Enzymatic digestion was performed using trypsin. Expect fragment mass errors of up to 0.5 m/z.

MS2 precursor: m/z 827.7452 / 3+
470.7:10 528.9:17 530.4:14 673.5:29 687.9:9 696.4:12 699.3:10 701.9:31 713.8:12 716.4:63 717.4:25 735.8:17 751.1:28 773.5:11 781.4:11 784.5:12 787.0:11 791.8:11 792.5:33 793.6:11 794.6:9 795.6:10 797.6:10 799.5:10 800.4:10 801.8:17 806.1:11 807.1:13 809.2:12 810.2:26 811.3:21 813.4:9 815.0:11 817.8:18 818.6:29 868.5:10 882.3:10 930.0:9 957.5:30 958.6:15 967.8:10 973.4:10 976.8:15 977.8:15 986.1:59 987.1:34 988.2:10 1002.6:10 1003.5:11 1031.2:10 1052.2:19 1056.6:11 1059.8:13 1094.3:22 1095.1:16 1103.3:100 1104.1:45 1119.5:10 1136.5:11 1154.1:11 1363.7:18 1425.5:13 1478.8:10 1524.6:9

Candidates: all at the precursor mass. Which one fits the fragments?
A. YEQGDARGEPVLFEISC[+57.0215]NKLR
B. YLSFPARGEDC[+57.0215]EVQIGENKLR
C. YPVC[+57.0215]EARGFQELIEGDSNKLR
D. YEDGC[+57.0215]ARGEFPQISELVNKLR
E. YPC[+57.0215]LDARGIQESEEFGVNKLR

B, i.e. YLSFPARGEDC[+57.0215]EVQIGENKLR.

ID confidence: 99%
Interpreted peaks:
528.9,y(9) 2+
530.4,y(4)
673.5,y(11) 2+
699.3,y(6)-NH3
716.4,y(6)
717.4,y(6) M+1
773.5,y(20) 3+
795.6,y(13) 2+
957.5,y(8)
958.6,y(8) M+1
976.8,b(17) 2+ or y(17)-H2O 2+
986.1,y(17) 2+
1003.5,b(9)-H2O
1056.6,y(9)
1059.8,y(18) 2+
1103.3,y(19) 2+
1136.5,b(10)
1154.1,b(20) 2+
1425.5,b(12)
1524.6,b(13)